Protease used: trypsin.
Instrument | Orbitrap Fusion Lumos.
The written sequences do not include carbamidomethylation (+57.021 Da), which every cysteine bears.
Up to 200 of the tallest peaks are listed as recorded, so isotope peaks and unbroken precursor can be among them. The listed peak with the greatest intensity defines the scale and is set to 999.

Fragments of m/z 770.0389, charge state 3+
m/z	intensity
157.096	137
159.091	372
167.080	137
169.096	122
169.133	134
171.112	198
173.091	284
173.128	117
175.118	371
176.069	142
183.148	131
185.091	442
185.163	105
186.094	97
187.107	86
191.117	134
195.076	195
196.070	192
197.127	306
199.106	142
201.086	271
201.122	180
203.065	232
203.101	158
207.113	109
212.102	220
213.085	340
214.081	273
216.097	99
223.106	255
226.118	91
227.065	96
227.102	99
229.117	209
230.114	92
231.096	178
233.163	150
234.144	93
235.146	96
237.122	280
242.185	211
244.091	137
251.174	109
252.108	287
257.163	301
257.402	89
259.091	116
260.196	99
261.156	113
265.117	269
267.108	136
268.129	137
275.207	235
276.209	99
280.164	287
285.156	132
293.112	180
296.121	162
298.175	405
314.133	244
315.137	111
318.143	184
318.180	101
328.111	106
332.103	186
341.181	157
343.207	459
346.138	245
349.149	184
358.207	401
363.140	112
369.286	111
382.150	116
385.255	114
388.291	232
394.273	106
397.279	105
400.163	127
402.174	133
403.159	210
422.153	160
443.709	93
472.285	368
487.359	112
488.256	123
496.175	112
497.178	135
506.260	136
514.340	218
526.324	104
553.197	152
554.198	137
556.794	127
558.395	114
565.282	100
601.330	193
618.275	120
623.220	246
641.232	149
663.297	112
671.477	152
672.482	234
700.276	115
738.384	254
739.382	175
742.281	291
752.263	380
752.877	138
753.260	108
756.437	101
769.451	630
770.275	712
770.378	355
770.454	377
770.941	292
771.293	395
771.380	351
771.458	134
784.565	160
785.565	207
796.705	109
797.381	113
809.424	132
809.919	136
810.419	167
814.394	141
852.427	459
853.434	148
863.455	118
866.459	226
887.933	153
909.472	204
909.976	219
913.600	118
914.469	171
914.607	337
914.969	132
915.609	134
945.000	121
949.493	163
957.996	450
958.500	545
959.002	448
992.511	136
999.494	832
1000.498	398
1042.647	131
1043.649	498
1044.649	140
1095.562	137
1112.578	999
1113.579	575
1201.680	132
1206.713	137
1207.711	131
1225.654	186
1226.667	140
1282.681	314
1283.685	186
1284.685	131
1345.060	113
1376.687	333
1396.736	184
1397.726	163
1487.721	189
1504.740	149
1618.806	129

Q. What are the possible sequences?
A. EAYGIFACNGILFNHESPLR
Confidence: 0.99
Other possibilities: none

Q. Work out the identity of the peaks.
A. 173.09 a2, 175.12 y1, 201.09 b2, 280.16 int. SPL-H2O, 285.16 int. NGI, 296.12 int. ESP-H2O, 298.18 int. SPL, 314.13 int. ESP, 315.14 int. ESP M+1, 318.18 int. GIF, 332.10 int. CNG, 346.14 b3-H2O, 385.26 y3, 403.16 b4-H2O, 472.29 y4, 556.79 y9^2, 601.33 y5, 738.38 y6, 739.38 y6 M+1, 814.39 y14^2, 852.43 y7, 853.43 y7 M+1, 887.93 y15^2, 999.49 y8, 1000.50 y8 M+1, 1112.58 y9, 1113.58 y9 M+1, 1225.65 y10, 1226.67 y10 M+1, 1282.68 y11, 1283.69 y11 M+1, 1284.69 y11 M+2, 1396.74 y12